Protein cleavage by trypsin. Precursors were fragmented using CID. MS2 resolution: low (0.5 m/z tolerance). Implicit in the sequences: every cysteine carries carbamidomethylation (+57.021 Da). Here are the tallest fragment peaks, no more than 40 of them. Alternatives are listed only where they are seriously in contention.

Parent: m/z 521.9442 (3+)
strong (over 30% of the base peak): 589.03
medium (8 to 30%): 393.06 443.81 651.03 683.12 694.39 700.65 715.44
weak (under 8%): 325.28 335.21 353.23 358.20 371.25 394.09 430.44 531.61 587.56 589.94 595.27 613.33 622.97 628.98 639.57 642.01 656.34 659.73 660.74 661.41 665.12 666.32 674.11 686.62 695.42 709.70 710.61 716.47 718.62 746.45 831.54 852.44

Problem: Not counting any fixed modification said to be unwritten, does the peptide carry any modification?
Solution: Modifications to report: none.

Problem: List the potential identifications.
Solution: QASTPQVHPDLSGVK
Assignment confidence: secure, 99%

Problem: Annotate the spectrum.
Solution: y7 715.44, y7(2+) 358.20, y8 852.44, y11(2+) 589.03, y11(3+) 393.06, y12(2+) 639.57, y13(2+) 683.12, y14(2+) 718.62, b6 613.33, b6-H2O 595.27, b7-H2O 694.39, b13-H2O(2+) 651.03, b14-H2O(2+) 700.65, b7-H2O isotope 695.42, y7 isotope 716.47

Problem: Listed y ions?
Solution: y7, y8, y11, y12, y13 and y14.

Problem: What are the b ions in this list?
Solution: b6.